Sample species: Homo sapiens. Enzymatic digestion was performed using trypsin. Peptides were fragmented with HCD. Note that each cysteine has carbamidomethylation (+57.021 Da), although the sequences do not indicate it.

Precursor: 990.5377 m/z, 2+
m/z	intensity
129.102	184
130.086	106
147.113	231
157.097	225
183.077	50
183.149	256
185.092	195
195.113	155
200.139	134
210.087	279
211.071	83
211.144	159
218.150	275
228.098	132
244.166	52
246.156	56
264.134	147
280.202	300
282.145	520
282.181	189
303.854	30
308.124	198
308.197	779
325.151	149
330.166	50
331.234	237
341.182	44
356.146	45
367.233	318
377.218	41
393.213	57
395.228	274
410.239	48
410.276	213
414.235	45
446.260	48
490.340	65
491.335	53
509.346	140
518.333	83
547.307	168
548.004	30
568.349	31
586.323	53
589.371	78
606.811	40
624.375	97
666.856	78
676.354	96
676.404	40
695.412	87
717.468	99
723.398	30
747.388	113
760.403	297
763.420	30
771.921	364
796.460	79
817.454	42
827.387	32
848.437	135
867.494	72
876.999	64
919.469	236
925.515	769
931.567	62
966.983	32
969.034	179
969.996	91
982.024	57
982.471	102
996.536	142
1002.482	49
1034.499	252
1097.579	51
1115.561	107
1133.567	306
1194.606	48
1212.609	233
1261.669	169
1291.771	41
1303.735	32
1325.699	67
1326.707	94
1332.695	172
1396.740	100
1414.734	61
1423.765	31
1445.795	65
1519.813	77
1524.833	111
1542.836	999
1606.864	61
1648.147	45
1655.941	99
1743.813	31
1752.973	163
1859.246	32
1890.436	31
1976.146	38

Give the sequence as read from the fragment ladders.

A precursor at m/z 990.5377 with charge 2+ means a neutral mass of 1979.061 Da.

y series, read from the C-terminus, beginning at water plus a proton (19.018):
y1 147.113: +128.095 = K
y2 218.150: +71.037 = A
y3 331.234: +113.084 = L/I
y4 446.260: +115.026 = D
y5 547.307: +101.047 = T
y6 676.354: +129.047 = E
y7 747.388: +71.034 = A
y8 848.437: +101.049 = T
y9 919.469: +71.032 = A
y10 1034.499: +115.030 = D
y11 1133.567: +99.068 = V
y12 1261.669: +128.102 = K
y13 1332.695: +71.026 = A
y14 1445.795: +113.100 = L/I
y15 1542.836: +97.041 = P
y17 1752.973: +210.137 = a gap that fits L/I + P (order open)
End of the y ladder to MH+: 227.10 = a gap of unknown composition

With a proton (1.007) as the starting point, the b ladder from the N-terminus reads:
b 228.098: +227.091 = a gap of unknown composition
b 325.151: +97.053 = P

The complement of y 1542.836 lies 113.09 from b 325.151: L/I

Putting the steps together: [227.091]PLPLAKVDATAETDLAK. This is not a full sequence. L stands for leucine or isoleucine, which have the same mass.

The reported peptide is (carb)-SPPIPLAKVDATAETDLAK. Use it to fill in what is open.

The gap of 227.091 is (carb)-SP, calculated 227.091.
The peptide's calculated mass is 1979.058 Da.

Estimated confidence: 0.99
Peak labels: 129.102 is y1-H2O | 130.086 is y1-NH3 | 147.113 is y1 | 183.149 is int(PI-CO) | 195.113 is int(PP) | 200.139 is y2-H2O | 210.087 is b2-H2O | 211.144 is int(PI) | 218.150 is y2 | 228.098 is b2 | 282.181 is int(PLA) | 308.197 is int(PPI) | 325.151 is b3 | 330.166 is int(TDL) | 331.234 is y3 | 410.276 is int(PLAK) | 414.235 is int(AKVD) | 446.260 is y4 | 509.346 is int(PLAKV) | 518.333 is int(PPIPL) | 547.307 is y5 | 589.371 is int(PPIPLA) | 624.375 is int(PLAKVD) | 666.856 is y13++ | 676.354 is y6 | 723.398 is y14++ | 747.388 is y7 | 771.921 is y15++ | 848.437 is y8 | 876.999 is y17++ | 919.469 is y9 | 925.515 is y18++ | 982.024 is prec-NH3++ | 1034.499 is y10 | 1115.561 is y11-H2O | 1133.567 is y11 | 1261.669 is y12 | 1332.695 is y13 | 1445.795 is y14 | 1524.833 is y15-H2O | 1542.836 is y15 | 1752.973 is y17